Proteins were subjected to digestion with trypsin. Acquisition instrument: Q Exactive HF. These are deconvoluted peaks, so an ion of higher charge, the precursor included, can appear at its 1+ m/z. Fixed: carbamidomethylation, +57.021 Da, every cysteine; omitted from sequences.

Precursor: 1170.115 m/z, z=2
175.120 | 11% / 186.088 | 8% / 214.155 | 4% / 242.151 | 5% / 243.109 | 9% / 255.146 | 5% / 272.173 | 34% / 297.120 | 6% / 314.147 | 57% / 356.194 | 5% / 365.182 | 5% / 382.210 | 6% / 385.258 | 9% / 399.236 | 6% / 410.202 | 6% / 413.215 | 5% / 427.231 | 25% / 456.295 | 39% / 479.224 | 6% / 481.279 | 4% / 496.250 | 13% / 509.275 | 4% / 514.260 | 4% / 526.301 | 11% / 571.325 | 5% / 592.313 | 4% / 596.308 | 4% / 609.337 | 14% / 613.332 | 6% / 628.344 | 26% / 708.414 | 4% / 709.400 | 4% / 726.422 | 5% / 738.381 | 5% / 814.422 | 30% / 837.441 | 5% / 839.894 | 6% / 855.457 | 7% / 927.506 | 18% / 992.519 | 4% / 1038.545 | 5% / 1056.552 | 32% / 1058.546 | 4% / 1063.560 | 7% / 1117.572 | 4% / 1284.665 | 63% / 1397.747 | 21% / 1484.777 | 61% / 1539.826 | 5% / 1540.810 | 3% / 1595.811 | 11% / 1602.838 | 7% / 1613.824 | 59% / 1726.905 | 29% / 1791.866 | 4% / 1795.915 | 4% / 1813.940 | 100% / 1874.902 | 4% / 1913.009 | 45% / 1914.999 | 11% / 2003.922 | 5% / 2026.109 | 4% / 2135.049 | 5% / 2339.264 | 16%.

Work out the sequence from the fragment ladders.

Converting the precursor at m/z 1170.115 (2+) to neutral mass gives 2338.215 Da.

Reading the y ions from the C-terminus, with water plus a proton (19.018) as the start:
y1 175.120: +156.102 = R
y2 272.173: +97.053 = P
y3 385.258: +113.085 = L/I
y4 456.295: +71.037 = A
y5 571.325: +115.030 = D
y6 628.344: +57.019 = G
y7 814.422: +186.078 = W
y8 927.506: +113.084 = L/I
y9 1056.552: +129.046 = E
y11 1284.665: +228.113 = a mass that would fit D + L/I, or E + V, or M + P
y12 1397.747: +113.082 = L/I
y13 1484.777: +87.030 = S
y14 1613.824: +129.047 = E
y15 1726.905: +113.081 = L/I
y16 1813.940: +87.035 = S
y17 1913.009: +99.069 = V
y18 2026.109: +113.100 = L/I
From the last y ion up to MH+: 313.11 = a stretch that the mass alone does not identify

b ladder (N-terminus first), start = proton (1.007):
b2 186.088: +185.081 = a mass that would fit A + N, or G + Q
b3 314.147: +128.059 = Q
b4 427.231: +113.084 = L/I
b5 526.301: +99.070 = V
b6 613.332: +87.031 = S
b7 726.422: +113.090 = L/I
b8 855.457: +129.035 = E

Together the steps give [185.081]QLVSLESL[228.113]ELWGDALPR, with each open stretch written as its mass. L = Leu or Ile.

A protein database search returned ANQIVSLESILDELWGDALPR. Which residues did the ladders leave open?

AN weighs 185.080, for the gap of 185.081.
LD weighs 228.111, for the gap of 228.113.
Peptide mass: 2338.217 Da (calculated).

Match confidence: 99%
Marked peaks: y1 175.120; y2 272.173; y3 385.258; y4 456.295; y5 571.325; y6 628.344; y7 814.422; y8 927.506; y9 1056.552; y11 1284.665; y12 1397.747; y13 1484.777; y14 1613.824; y15 1726.905; y16 1813.940; y17 1913.009; y18 2026.109; b2 186.088; b3 314.147; b4 427.231; b5 526.301; b6 613.332; b7 726.422; b8 855.457; y2-17 255.146; y14-18 1595.811; y16-18 1795.915; b3-17 297.120; b4-17 410.202; b5-17 509.275; b6-17 596.308; b7-18 708.414; b10-17 1038.545; a4 399.236; int(QI-28) 214.155; int(QI) 242.151; int(NQ) 243.109; int(NQI) 356.194